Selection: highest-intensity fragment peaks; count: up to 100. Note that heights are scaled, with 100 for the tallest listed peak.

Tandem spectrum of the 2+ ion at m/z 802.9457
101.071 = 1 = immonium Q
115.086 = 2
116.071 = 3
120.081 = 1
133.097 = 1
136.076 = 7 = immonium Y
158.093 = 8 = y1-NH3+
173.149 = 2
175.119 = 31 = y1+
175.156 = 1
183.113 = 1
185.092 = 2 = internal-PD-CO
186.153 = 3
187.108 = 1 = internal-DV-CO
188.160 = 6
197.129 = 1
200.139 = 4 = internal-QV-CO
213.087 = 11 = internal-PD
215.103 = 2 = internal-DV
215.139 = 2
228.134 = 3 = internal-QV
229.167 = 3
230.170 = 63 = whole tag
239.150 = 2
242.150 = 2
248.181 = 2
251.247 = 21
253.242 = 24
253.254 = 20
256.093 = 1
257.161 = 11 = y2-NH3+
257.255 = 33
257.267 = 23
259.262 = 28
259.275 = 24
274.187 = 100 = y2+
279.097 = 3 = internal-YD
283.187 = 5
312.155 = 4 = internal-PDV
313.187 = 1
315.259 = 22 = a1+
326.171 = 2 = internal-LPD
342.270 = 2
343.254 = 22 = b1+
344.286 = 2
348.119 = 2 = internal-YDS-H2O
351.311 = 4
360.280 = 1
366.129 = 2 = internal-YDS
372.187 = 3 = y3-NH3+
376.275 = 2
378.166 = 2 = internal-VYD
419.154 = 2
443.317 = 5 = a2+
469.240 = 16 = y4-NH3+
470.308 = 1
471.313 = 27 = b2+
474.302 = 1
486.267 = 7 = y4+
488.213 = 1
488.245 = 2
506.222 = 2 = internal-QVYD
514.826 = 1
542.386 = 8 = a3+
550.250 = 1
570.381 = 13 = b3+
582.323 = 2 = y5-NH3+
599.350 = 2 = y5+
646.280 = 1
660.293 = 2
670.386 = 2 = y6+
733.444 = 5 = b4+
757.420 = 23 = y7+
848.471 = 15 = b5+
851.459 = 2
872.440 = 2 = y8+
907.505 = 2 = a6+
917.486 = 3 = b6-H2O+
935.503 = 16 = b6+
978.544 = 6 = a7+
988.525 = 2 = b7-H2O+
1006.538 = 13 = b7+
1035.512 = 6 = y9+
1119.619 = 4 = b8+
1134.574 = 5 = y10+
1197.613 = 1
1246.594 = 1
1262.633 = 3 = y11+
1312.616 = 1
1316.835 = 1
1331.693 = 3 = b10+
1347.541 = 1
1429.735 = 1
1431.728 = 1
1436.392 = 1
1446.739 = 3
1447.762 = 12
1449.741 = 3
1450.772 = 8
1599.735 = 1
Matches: {"(tmt)-IQVYDSALPDVR": "99%"}
Elemental formula: C69[13C]4H118N17[15N]O22
Calculated monoisotopic mass: 1603.8773 Da
Intensity explained: 64%
Bonds covered: 10 of 11
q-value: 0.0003
From protein: Protocadherin Fat 4 (MGAL_10B040811, A0A8B6CNR6)
Species: Mytilus galloprovincialis
Precursor neutral mass: 1603.877 Da
Residues whose order the peaks leave open: P9-D10

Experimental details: The sample analysed here came from Mytilus galloprovincialis. The sample: material: oocytes; multiplexed conditions: seawater control, DMSO 1.5 M, ethylene glycol 1.5 M, each cryoprotectant with flash freezing or monitored slow freezing; fraction: 4. Proteolytic enzyme: trypsin. Instrument of acquisition: LTQ Orbitrap Elite.